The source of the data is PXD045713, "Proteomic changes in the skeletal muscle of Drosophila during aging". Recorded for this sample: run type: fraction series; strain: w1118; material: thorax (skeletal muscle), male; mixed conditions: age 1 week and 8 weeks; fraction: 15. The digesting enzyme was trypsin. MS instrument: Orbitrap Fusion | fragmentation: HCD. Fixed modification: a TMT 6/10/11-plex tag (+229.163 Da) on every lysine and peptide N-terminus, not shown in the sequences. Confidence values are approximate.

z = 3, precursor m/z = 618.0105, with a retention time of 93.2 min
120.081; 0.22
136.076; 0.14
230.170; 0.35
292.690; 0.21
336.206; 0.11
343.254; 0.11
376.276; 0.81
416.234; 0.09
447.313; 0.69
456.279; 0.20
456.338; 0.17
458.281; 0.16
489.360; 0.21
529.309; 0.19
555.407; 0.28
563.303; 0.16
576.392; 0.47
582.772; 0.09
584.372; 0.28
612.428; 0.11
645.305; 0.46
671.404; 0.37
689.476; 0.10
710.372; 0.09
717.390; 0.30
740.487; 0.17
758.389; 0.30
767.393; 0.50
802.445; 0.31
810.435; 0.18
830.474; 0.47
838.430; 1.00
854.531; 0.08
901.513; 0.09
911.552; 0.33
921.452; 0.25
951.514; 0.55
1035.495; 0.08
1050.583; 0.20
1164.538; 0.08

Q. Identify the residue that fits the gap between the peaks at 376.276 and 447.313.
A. The residue mass of alanine (A) is 71.037, which matches the gap of 71.037.

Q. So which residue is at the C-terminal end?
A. Residue: lysine (K).

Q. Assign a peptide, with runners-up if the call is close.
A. {"GEFFGALVMSHAK": "99%"}

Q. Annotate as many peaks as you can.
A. 120.081 is Imm-F, 230.170 is cleaved tag, 292.690 is y3++, 336.206 is y4++, 376.276 is y1+, 416.234 is b2+, 447.313 is y2+, 563.303 is b3+, 584.372 is y3+, 671.404 is y4+, 710.372 is b4+, 767.393 is b5+, 802.445 is y5+, 810.435 is a6+, 838.430 is b6+, 901.513 is y6+, 951.514 is b7+, 1050.583 is b8+

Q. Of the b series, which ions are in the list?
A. b2, b3, b4, b5, b6, b7 and b8.

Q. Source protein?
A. Larval serum protein 1 beta chain (Lsp1beta, P11996), residues 92 to 104.

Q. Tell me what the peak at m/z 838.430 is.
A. m/z 838.430 is identified as b6+, representing the first 6 residues (GEFFGA), charge 1+.